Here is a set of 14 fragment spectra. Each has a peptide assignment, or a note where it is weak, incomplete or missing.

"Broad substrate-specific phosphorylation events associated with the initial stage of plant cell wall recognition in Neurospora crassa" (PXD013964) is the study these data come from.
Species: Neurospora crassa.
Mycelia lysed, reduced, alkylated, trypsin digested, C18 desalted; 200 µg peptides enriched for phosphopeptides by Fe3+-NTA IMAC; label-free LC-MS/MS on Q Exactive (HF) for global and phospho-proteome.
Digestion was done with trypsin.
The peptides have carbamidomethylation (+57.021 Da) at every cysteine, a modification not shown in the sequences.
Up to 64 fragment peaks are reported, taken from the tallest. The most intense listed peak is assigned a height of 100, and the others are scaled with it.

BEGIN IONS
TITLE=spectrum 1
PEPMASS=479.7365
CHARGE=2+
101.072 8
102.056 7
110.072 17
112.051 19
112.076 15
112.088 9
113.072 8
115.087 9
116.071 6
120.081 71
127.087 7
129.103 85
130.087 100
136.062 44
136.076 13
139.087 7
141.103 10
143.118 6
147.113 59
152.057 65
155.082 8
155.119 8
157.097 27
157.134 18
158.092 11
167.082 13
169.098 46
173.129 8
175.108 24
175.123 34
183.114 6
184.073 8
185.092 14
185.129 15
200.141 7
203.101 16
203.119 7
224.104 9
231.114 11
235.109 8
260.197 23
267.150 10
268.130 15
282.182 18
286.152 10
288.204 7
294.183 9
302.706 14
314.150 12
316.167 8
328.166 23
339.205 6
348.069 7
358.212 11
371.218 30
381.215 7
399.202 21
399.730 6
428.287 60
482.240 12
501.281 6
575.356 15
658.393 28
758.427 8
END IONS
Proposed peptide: TTT[+79.9663]FPAIK
Estimated confidence: 65%
Runners-up: TT[+79.9663]TFPAIK (prob. 15%); T[+79.9663]TTFPAIK (prob. 15%)
Positional isomers that this scan does not fully resolve.
Protein's organism: Neurospora crassa
Precursor neutral mass: 957.458 Da
Matched peaks (first sequence): imm F = 120.081 | y1-H2O = 129.103 | y1-NH3 = 130.087 | y1 = 147.113 | a2 = 175.108 | b2-H2O = 185.092 | b2 = 203.101 | y2 = 260.197 | internal PAI = 282.182 | internal FPA = 316.167 | y4 = 428.287 | y5 = 575.356 | y6-H3PO4 = 658.393

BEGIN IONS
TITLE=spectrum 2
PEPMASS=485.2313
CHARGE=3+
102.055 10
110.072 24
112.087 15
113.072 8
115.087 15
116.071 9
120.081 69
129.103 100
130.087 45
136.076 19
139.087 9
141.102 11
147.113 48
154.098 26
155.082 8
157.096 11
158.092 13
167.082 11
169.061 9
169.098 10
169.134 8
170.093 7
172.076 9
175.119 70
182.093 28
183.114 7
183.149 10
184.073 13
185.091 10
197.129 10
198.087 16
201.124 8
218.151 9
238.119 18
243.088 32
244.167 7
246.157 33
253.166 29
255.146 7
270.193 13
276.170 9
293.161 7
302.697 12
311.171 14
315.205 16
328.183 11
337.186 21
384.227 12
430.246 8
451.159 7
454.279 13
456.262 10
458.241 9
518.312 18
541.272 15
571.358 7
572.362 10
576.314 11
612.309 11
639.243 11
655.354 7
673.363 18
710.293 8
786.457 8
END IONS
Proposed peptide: RTS[+79.9663]VDAAPSKDAR
Estimated confidence: 55%
Runners-up: RT[+79.9663]SVDAAPSKDAR (prob. 40%)
Positional isomers that this scan does not fully resolve.
Protein's organism: Neurospora crassa
Precursor neutral mass: 1452.672 Da
Matched peaks (first sequence): imm R-NH3 = 112.087 | y1-NH3 = 158.092 | y1 = 175.119 | y2 = 246.157 | y6-H2O++ = 328.183 | y6++ = 337.186 | internal APSK = 384.227 | b5-H3PO4 = 541.272 | y5 = 576.314 | b6-H3PO4 = 612.309 | b5 = 639.243 | y6-H2O = 655.354 | y6 = 673.363 | b6 = 710.293

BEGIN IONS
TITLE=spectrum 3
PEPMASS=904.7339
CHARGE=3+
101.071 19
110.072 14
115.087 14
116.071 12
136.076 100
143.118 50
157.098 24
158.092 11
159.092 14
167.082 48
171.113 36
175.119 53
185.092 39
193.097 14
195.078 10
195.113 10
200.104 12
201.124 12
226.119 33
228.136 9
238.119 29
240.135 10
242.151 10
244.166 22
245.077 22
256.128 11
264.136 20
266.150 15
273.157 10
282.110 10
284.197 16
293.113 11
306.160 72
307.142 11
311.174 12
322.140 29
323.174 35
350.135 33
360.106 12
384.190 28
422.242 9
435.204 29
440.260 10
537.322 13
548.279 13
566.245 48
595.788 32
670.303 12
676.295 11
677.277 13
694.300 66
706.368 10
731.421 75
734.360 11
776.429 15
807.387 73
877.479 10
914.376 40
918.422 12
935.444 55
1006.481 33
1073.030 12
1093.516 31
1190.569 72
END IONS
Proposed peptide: GILSAS[+79.9663]PPATTSDEDPSAQLQMEMR
Estimated confidence: 85%
Runners-up: GILS[+79.9663]ASPPATTSDEDPSAQLQMEMR (prob. 10%)
Positional isomers that this scan does not fully resolve.
Protein's organism: Neurospora crassa
Precursor neutral mass: 2711.180 Da
Matched peaks (first sequence): imm Q = 101.071 | a2 = 143.118 | internal PS-CO = 157.098 | y1-NH3 = 158.092 | internal PS-H2O = 167.082 | b2 = 171.113 | y1 = 175.119 | internal PS = 185.092 | internal PP = 195.113 | internal AQ = 200.104 | internal LS = 201.124 | internal PSA-H2O = 238.119 | internal QL = 242.151 | internal DE = 245.077 | internal PSA = 256.128 | internal PPA = 266.150 | b3 = 284.197 | y2 = 306.160 | internal DED = 360.106 | internal PSAQ = 384.190 | y3 = 435.204 | y4 = 566.245 | y10++ = 595.788 | y5-H2O = 676.295 | y5-NH3 = 677.277 | y5 = 694.300 | b9-H3PO4 = 776.429 | y6 = 807.387 | b10-H3PO4 = 877.479 | y7-NH3 = 918.422 | y7 = 935.444 | y8 = 1006.481 | y9 = 1093.516 | y10 = 1190.569

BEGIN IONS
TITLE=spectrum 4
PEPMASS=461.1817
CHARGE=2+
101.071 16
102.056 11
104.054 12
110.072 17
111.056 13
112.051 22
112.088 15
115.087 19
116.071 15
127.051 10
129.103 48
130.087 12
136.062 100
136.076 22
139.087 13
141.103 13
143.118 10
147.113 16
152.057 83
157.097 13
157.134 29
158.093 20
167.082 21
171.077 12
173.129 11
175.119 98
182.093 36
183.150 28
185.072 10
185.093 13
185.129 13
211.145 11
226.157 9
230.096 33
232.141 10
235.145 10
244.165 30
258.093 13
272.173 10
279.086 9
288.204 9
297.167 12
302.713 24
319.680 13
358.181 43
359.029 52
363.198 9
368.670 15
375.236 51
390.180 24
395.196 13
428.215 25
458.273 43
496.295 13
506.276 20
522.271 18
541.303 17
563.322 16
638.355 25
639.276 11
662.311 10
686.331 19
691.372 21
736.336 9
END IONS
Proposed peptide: TS[+79.9663]MM[+15.9949]SLR
Estimated confidence: 60%
Runners-up: TS[+79.9663]M[+15.9949]MSLR (prob. 30%); T[+79.9663]SM[+15.9949]MSLR (prob. 5%)
Positional isomers that this scan does not fully resolve.
Protein's organism: Neurospora crassa
Precursor neutral mass: 920.349 Da
Matched peaks (first sequence): imm M = 104.054 | imm R-NH3 = 112.088 | y1-NH3 = 158.093 | b2-H3PO4 = 171.077 | y1 = 175.119 | y2 = 288.204 | y3 = 375.236 | y4-CH4SO = 458.273 | y4 = 522.271

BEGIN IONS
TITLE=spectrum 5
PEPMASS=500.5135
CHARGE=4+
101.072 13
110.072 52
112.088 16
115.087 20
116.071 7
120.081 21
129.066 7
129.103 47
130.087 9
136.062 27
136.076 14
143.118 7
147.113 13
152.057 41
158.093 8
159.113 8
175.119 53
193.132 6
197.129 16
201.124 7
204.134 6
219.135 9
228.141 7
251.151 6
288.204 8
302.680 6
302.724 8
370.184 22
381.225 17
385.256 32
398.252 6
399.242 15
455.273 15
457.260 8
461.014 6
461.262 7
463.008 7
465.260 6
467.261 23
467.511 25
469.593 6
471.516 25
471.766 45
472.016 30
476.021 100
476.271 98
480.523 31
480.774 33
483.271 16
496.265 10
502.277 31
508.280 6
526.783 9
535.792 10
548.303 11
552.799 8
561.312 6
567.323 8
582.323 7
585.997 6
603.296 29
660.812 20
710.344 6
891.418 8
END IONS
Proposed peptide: QLRPPT[+79.9663]RGSEQQRPLR
Estimated confidence: 50%
Runners-up: QLRPPTRGS[+79.9663]EQQRPLR (prob. 40%)
Positional isomers that this scan does not fully resolve.
Protein's organism: Neurospora crassa
Precursor neutral mass: 1998.025 Da
Matched peaks (first sequence): a1 = 101.072 | imm R-NH3 = 112.088 | y1-NH3 = 158.093 | y1 = 175.119 | y3++ = 193.132 | y2 = 288.204 | b3-NH3 = 381.225 | y3 = 385.256 | b3 = 398.252 | y6++ = 399.242 | precursor-H3PO4++++ = 476.021 | precursor-H3PO4++++ isotope = 476.271 | y9-H2O++ = 526.783 | y9++ = 535.792 | b10-H3PO4++ = 552.799

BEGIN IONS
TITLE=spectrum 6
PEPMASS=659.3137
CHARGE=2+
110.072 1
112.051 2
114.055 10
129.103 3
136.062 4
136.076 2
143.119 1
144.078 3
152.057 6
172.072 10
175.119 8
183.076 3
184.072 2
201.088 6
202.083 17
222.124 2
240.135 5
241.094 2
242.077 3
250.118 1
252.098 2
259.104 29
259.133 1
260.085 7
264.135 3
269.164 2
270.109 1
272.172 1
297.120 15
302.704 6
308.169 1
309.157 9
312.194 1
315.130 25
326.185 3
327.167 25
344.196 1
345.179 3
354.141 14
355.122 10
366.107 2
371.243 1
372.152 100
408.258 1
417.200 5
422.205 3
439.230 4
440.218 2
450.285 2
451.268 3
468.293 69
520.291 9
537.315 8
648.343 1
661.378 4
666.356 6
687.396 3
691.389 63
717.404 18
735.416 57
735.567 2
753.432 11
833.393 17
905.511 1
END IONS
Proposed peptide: [+42.0106]-ASNGIPTS[+79.9663]PPVR
Estimated confidence: 98%
Protein's organism: Neurospora crassa
Precursor neutral mass: 1316.613 Da
Matched peaks: b1 = 114.055 | internal NG-CO = 144.078 | internal NG = 172.072 | y1 = 175.119 | b2-H2O = 183.076 | internal SN-H2O = 184.072 | b2 = 201.088 | internal SN = 202.083 | internal SNG-H2O = 241.094 | internal SNG = 259.104 | b3-H2O = 297.120 | internal IPT = 312.194 | b3 = 315.130 | b4-H2O = 354.141 | b4-NH3 = 355.122 | internal PTS[+79.9663] = 366.107 | y3 = 371.243 | b4 = 372.152 | y7++ = 417.200 | y4-H2O = 450.285 | y4-NH3 = 451.268 | y4 = 468.293 | y5-H3PO4 = 537.315 | y7-H3PO4 = 735.416 | y7 = 833.393

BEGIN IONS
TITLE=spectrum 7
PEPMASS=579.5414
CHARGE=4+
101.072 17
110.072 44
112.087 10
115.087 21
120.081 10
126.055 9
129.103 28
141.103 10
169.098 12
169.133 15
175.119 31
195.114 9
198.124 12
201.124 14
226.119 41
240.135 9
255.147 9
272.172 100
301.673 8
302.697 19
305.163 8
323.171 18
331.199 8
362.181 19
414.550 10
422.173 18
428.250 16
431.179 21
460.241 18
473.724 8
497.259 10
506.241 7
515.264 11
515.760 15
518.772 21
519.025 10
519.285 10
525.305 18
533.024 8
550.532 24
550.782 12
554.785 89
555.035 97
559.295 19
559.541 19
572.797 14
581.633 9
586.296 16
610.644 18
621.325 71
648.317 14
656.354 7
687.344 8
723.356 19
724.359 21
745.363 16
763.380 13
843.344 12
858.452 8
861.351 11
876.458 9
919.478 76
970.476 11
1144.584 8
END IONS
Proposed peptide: SVERAAMAQNLGDDKGFPSPPK
Estimated confidence: 60%
Precursor neutral mass: 2314.136 Da
Matched peaks: imm Q = 101.072 | imm R-NH3 = 112.087 | imm F = 120.081 | y1-H2O = 129.103 | b2-H2O = 169.098 | y4 = 428.250 | y5 = 525.305 | b11++ = 586.296 | b7 = 745.363 | y11 = 1144.584

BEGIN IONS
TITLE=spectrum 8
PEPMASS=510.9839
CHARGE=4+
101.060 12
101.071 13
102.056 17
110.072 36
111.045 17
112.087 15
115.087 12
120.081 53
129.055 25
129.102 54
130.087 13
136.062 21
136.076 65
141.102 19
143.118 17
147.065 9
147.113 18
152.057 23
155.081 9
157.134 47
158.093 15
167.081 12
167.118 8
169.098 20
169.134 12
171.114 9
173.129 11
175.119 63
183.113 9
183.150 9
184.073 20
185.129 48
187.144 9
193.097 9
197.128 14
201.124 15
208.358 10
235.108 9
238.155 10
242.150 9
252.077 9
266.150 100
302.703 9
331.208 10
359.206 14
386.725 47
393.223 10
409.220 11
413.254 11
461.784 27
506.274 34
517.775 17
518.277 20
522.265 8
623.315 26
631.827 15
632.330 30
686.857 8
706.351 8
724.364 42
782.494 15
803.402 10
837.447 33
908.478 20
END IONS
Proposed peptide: RKS[+79.9663]TAENADNAPAEPSFR
Estimated confidence: 55%
Runners-up: RKST[+79.9663]AENADNAPAEPSFR (prob. 35%)
Positional isomers that this scan does not fully resolve.
Protein's organism: Neurospora crassa
Precursor neutral mass: 2039.906 Da
Matched peaks (first sequence): imm E = 102.056 | imm R-NH3 = 112.087 | imm F = 120.081 | y1-NH3 = 158.093 | y1 = 175.119 | y3 = 409.220 | y4 = 506.274 | y6 = 706.351 | y7 = 803.402

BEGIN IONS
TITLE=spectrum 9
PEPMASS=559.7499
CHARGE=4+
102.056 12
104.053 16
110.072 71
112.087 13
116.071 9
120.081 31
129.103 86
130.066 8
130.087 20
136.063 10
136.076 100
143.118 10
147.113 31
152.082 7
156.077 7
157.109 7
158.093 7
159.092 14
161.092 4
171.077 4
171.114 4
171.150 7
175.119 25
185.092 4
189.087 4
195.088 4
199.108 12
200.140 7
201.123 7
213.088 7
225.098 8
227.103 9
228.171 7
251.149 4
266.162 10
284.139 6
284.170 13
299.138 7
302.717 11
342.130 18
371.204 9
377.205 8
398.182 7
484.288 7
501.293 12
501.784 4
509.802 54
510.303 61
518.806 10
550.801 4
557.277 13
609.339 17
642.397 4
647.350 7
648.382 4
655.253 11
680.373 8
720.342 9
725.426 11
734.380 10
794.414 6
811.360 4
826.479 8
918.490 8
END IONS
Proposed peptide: KVS[+79.9663]MEYPEDPWNAPDLHK
Estimated confidence: 90%
Precursor neutral mass: 2234.970 Da
Matched peaks: imm E = 102.056 | imm M = 104.053 | imm H = 110.072 | y1-H2O = 129.103 | y1-NH3 = 130.087 | imm Y = 136.076 | y1 = 147.113 | imm W = 159.092 | b2 = 228.171 | y2-H2O = 266.162 | y2 = 284.170 | internal PED = 342.130 | internal PWN = 398.182 | b5-H3PO4 = 557.277 | y5 = 609.339 | b5 = 655.253 | y6 = 680.373 | b6-H3PO4 = 720.342 | y7 = 794.414

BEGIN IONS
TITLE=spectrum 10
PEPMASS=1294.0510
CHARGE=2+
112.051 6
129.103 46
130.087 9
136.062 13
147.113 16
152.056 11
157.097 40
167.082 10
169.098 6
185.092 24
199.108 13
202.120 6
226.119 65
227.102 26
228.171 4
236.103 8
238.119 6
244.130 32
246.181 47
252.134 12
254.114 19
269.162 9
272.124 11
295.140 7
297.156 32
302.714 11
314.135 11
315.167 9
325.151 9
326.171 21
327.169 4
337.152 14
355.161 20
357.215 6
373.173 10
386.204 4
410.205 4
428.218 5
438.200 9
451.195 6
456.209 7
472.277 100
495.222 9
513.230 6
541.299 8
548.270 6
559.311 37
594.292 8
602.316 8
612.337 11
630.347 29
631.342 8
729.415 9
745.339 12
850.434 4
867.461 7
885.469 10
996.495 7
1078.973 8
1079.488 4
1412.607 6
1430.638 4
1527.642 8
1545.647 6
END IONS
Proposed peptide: GVSAPSSTTGVDADDDES[+79.9663]SVASPEVK
Estimated confidence: 45%
Runners-up: GVSAPSSTTGVDADDDESS[+79.9663]VASPEVK (prob. 45%)
Positional isomers that this scan does not fully resolve.
Protein's organism: Neurospora crassa
Precursor neutral mass: 2586.087 Da
Matched peaks (first sequence): a2 = 129.103 | y1-NH3 = 130.087 | y1 = 147.113 | b2 = 157.097 | internal PS-H2O = 167.082 | internal AP = 169.098 | internal PS = 185.092 | internal PE-CO = 199.108 | b3-H2O = 226.119 | internal PE = 227.102 | y2-H2O = 228.171 | b3 = 244.130 | y2 = 246.181 | internal PSS-H2O = 254.114 | internal PSS = 272.124 | b4-H2O = 297.156 | internal SPE = 314.135 | b4 = 315.167 | internal PEV = 326.171 | y3-H2O = 357.215 | internal PSST = 373.173 | y4 = 472.277 | y5-H2O = 541.299 | y5 = 559.311 | y6-H2O = 612.337 | y6 = 630.347 | y7 = 729.415 | y9-H3PO4 = 885.469 | y14-H3PO4 = 1430.638 | y15-H3PO4 = 1545.647

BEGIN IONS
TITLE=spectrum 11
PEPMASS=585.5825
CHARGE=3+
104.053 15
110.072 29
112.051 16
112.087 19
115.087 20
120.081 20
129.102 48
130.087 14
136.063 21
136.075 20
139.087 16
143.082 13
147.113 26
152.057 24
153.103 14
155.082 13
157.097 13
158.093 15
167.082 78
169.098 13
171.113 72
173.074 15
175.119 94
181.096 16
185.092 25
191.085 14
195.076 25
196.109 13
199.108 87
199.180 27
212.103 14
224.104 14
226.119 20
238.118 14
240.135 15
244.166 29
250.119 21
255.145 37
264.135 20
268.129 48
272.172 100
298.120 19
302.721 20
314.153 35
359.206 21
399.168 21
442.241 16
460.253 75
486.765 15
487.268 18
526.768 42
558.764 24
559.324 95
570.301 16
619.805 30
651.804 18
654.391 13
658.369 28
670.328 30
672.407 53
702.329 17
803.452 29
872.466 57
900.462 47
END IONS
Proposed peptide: SS[+79.9663]PTWGGRPDQPM[+15.9949]SR
Estimated confidence: 70%
Runners-up: S[+79.9663]SPTWGGRPDQPM[+15.9949]SR (prob. 15%)
Positional isomers that this scan does not fully resolve.
Protein's organism: Neurospora crassa
Precursor neutral mass: 1753.726 Da
Matched peaks (first sequence): imm M = 104.053 | imm R-NH3 = 112.087 | y1-NH3 = 158.093 | y1 = 175.119 | y4-CH4SO = 442.241 | y10-CH4SO++ = 526.768 | y10++ = 558.764 | y5-CH4SO = 570.301 | y11-CH4SO++ = 619.805 | y11++ = 651.804 | y12-CH4SO++ = 670.328 | y12++ = 702.329

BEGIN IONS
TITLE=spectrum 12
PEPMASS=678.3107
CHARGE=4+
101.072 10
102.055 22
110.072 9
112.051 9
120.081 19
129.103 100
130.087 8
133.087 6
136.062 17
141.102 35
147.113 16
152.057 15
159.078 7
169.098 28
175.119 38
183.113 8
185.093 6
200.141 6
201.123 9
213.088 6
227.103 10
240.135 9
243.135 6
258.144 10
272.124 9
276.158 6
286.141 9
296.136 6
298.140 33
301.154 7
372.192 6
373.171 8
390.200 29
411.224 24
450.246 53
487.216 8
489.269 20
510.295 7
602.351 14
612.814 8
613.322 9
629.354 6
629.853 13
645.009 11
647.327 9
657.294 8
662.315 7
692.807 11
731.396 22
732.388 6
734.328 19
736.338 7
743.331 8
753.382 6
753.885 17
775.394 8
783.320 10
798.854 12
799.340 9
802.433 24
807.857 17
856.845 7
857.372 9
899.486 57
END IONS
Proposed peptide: GEKGDSS[+79.9663]AGSRPDSATEVPAELVNEK
Estimated confidence: 35%
Runners-up: GEKGDS[+79.9663]SAGSRPDSATEVPAELVNEK (prob. 30%); GEKGDSSAGS[+79.9663]RPDSATEVPAELVNEK (prob. 20%); GEKGDSSAGSRPDS[+79.9663]ATEVPAELVNEK (prob. 10%)
Positional isomers that this scan does not fully resolve.
Protein's organism: Neurospora crassa
Precursor neutral mass: 2709.214 Da
Matched peaks (first sequence): imm E = 102.055 | y1-H2O = 129.103 | y1-NH3 = 130.087 | internal PA-CO = 141.102 | y1 = 147.113 | a2 = 159.078 | internal PA = 169.098 | internal PD-CO = 185.093 | internal PD = 213.088 | internal EL = 243.135 | y2-H2O = 258.144 | y2 = 276.158 | b3-NH3 = 298.140 | internal KGD = 301.154 | b4 = 372.192 | y3-NH3 = 373.171 | y3 = 390.200 | internal PAEL = 411.224 | y8++ = 450.246 | b5 = 487.216 | y4 = 489.269 | internal PAELV = 510.295 | y5 = 602.351 | b14-H3PO4++ = 657.294 | b15-H3PO4++ = 692.807 | y6 = 731.396 | b16-H3PO4++ = 743.331 | b16-H2O++ = 783.320 | y7 = 802.433 | b17-H3PO4++ = 807.857 | b17++ = 856.845 | y8 = 899.486

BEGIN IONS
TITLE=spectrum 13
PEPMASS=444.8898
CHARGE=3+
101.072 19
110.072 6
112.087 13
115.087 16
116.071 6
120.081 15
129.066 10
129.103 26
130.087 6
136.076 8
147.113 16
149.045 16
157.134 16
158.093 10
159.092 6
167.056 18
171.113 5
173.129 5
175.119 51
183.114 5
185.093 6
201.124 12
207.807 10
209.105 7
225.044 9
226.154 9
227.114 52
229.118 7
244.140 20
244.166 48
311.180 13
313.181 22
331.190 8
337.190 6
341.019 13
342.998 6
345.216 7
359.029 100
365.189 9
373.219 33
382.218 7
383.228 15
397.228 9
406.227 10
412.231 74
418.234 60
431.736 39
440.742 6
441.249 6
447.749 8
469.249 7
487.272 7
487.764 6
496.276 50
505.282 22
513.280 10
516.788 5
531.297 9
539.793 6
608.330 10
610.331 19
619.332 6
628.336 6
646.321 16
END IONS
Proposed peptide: SRPGARPAS[+79.9663]PTR
Estimated confidence: 98%
Protein's organism: Neurospora crassa
Precursor neutral mass: 1331.648 Da
Matched peaks: imm R-NH3 = 112.087 | y1-NH3 = 158.093 | y1 = 175.119 | b2-NH3 = 227.114 | b2 = 244.140 | internal RPG = 311.180 | b6++ = 313.181 | y3 = 373.219 | internal RPGA = 382.218 | b8++ = 397.228 | precursor-H3PO4+++ = 412.231 | b9-H3PO4++ = 431.736 | y9-H3PO4++ = 447.749 | b5 = 469.249 | y10-H3PO4++ = 496.276 | y5-H3PO4 = 513.280 | b6-NH3 = 608.330 | y6-H3PO4 = 610.331

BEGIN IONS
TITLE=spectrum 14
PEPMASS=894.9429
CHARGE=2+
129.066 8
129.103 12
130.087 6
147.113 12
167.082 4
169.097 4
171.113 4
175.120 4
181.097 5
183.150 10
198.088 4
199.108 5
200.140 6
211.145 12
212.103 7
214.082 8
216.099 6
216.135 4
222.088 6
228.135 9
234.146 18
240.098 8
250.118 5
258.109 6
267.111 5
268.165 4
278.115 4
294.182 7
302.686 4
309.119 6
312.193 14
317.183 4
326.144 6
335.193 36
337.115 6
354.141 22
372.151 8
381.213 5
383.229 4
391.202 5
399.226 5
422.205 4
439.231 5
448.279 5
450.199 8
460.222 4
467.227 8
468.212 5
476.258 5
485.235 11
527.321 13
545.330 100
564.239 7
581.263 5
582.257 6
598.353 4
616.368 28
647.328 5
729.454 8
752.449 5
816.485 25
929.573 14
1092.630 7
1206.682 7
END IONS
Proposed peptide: SS[+79.9663]TNLNYLSLAPLTSK
Estimated confidence: 45%
Runners-up: SST[+79.9663]NLNYLSLAPLTSK (prob. 40%); S[+79.9663]STNLNYLSLAPLTSK (prob. 15%)
Positional isomers that this scan does not fully resolve.
Protein's organism: Neurospora crassa
Precursor neutral mass: 1787.871 Da
Matched peaks (first sequence): y1-H2O = 129.103 | y1-NH3 = 130.087 | y1 = 147.113 | internal AP = 169.097 | internal PL-CO = 183.150 | internal TN-H2O = 198.088 | internal NL-CO = 200.140 | internal PL = 211.145 | internal TN = 216.099 | y2-H2O = 216.135 | internal NL = 228.135 | y2 = 234.146 | internal NY-CO = 250.118 | b3-H3PO4 = 258.109 | internal NY = 278.115 | internal PLT-H2O = 294.182 | internal PLT = 312.193 | y3-H2O = 317.183 | y3 = 335.193 | b4-H3PO4 = 372.151 | internal APLT = 383.229 | internal LNY = 391.202 | internal PLTS = 399.226 | y4 = 448.279 | b5-H3PO4 = 485.235 | y5-H2O = 527.321 | y5 = 545.330 | y6-H2O = 598.353 | y6 = 616.368 | y7 = 729.454 | y8 = 816.485 | y9 = 929.573 | y10 = 1092.630 | y11 = 1206.682